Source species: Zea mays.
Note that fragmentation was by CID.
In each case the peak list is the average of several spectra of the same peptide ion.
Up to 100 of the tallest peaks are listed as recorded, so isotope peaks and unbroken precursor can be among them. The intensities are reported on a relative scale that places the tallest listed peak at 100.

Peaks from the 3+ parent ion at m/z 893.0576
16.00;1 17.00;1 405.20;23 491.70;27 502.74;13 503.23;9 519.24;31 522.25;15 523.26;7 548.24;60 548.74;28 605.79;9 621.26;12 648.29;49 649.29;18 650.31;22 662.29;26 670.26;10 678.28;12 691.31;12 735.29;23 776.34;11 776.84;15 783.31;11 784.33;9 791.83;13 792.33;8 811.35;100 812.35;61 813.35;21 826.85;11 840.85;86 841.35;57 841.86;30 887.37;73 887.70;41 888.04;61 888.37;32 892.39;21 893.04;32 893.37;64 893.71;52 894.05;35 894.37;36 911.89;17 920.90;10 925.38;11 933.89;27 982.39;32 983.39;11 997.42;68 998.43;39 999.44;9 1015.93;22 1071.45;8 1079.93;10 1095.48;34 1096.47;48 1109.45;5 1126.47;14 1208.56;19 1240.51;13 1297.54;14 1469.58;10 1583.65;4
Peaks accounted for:
405.20	y3
519.24	y4
648.29	y5
811.35	y6
997.42	y7
1126.47	y8
1240.51	y9
1297.54	y10
1469.58	y12
735.29	y12(2+)
791.83	y13(2+)
522.25	b5
650.31	b6
982.39	b9
491.70	b9(2+)
1095.48	b10
548.24	b10(2+)
1208.56	b11
662.29	b12(2+)
776.34	b15(2+)
840.85	b16(2+)
933.89	b17(2+)
1079.93	b19(2+)
1109.45	y8-NH3
783.31	y13-NH3(2+)
925.38	b17-NH3(2+)
1071.45	b19-NH3(2+)
887.37	precursor-NH3(3+)
893.04	precursor(3+)
523.26	b5 M+1
548.74	b10(2+) M+1
649.29	y5 M+1
776.84	b15(2+) M+1
792.33	y13(2+) M+1
812.35	y6 M+1
813.35	y6 M+2
841.35	b16(2+) M+1
841.86	b16(2+) M+2
887.70	precursor-NH3(3+) M+1
888.04	precursor-NH3(3+) M+2
888.37	precursor-NH3(3+) M+3
893.37	precursor(3+) M+1
893.71	precursor(3+) M+2
894.05	precursor(3+) M+3
983.39	b9 M+1
998.43	y7 M+1
999.44	y7 M+2
Peptide candidates:
#1 AAHLEQGDC(+57.02)IIDGGNEWYENTER	very high, 99%
PTMs: carbamidomethylation on C9 | Calculated monoisotopic mass: 2676.1511 Da | Matched intensity: 85% | Bonds covered: 14 of 22 | Order not fixed by the main ion series: A1-E5, G7-C9, T21-R23